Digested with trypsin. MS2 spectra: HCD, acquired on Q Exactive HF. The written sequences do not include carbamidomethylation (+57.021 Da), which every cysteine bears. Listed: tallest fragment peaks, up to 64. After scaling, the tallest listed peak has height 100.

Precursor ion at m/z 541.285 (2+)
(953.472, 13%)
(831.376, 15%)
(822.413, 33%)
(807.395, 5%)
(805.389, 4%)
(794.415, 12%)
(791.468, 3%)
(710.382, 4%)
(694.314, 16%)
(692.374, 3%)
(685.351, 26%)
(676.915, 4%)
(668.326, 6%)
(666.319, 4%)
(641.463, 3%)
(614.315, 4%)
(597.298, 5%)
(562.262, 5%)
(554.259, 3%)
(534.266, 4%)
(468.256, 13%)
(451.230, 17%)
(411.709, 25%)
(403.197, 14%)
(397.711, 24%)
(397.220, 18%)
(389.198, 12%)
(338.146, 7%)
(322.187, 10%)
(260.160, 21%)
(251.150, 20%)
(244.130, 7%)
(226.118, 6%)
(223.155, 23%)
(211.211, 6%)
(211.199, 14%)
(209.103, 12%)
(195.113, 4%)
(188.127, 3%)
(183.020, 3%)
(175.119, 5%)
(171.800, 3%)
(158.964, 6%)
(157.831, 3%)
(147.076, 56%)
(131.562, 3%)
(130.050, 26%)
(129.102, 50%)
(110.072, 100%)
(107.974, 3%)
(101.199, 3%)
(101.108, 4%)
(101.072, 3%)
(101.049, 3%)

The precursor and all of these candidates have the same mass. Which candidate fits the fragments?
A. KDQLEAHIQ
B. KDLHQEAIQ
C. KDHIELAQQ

A (KDQLEAHIQ). b and y ions with a match: 12 for A, 7 for B and 4 for C.

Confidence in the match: secure
Identified fragments: 147.076 (y(1)), 260.160 (y(2)), 397.220 (y(3)), 468.256 (y(4)), 597.298 (y(5)), 710.382 (y(6)), 953.472 (y(8)), 244.130 (b(2)), 614.315 (b(5)), 685.351 (b(6)), 822.413 (b(7)), 411.709 (b(7)++), 130.050 (y(1)-NH3), 451.230 (y(4)-NH3), 692.374 (y(6)-H2O), 226.118 (b(2)-H2O), 668.326 (b(6)-NH3), 805.389 (b(7)-NH3), 403.197 (b(7)-NH3++), 101.108 (a(1)), 794.415 (a(7)), 209.103 (int AH), 223.155 (int HI-CO), 251.150 (int HI), 322.187 (int AHI), 338.146 (int EAH), 101.072 (Q immonium), 110.072 (H immonium)